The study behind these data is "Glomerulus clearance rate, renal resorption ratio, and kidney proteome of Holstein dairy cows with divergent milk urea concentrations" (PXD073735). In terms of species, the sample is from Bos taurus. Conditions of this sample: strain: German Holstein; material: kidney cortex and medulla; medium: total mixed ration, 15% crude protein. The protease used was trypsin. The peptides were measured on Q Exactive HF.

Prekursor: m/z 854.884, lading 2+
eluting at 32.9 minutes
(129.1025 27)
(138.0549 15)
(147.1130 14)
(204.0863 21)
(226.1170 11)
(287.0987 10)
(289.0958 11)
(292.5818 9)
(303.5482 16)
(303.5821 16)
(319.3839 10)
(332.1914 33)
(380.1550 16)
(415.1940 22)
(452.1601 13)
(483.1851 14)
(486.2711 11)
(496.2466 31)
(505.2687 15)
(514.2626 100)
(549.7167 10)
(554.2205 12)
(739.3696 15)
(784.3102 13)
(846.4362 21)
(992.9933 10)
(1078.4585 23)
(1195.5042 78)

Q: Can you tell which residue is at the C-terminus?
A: Lysine, i.e. K.

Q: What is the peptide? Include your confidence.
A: GNDKVPGAWTEAC(+47.98)GQK
Assignment confidence: 90%

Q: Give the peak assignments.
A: y1-H2O (129.1025); y1 (147.1130); int. PGA (226.1170); b3 (287.0987); y3 (332.1914); b4 (415.1940); y4 (483.1851); b5-H2O (496.2466); b5 (514.2626); y5 (554.2205); b8 (739.3696); y7 (784.3102); y11 (1195.5042)